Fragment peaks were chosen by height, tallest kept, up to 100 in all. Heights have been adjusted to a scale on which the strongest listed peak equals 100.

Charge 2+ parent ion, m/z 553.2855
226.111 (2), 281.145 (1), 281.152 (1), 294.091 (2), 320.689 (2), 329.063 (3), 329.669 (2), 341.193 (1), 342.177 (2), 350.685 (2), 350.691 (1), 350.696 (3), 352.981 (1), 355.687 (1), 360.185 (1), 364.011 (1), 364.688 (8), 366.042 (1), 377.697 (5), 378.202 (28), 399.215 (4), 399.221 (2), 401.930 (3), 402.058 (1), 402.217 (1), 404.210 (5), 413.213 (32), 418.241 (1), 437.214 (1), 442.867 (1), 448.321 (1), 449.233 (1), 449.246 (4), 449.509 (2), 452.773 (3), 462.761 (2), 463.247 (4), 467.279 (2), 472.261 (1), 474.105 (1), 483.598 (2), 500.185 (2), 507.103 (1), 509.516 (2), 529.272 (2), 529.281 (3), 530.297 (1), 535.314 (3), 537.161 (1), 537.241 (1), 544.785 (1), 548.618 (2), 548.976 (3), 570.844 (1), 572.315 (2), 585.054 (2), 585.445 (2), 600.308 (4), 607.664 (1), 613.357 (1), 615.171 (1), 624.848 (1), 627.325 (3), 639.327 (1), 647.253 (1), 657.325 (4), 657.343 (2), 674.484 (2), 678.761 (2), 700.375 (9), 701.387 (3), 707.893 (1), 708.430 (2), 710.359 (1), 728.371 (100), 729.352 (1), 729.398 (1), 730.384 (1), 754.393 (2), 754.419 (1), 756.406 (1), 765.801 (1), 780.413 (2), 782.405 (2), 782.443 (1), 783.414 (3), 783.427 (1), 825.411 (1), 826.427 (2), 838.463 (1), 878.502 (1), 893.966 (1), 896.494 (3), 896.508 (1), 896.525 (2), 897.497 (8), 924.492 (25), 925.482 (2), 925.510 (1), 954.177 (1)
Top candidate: SERVGAGAPVY
Confidence: almost certain, 99%
Formula: C48H76N14O16
Calculated mass: 1104.5564 Da
Backbone bonds with an ion: 6 of 10
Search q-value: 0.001
Measured neutral mass: 1104.556 Da
Explained peaks: y2 = 281.152, y3 = 378.202, y4 = 449.246, b5 = 529.272, b6 = 600.308, b7 = 657.325, b8 = 728.371, b8++ = 364.688, b9 = 825.411, b9++ = 413.213, b10 = 924.492, b7-H2O = 639.327, b8-H2O = 710.359, b8-H2O++ = 355.687, b9-H2O++ = 404.210, a6 = 572.315, a8 = 700.375, a10 = 896.494

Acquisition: The sample was prepared from Mus musculus. Sample conditions: material: muscle; extract: endogenous peptide extract. The peptides under study were measured in the absence of a protease digestion step. Run on timsTOF HT.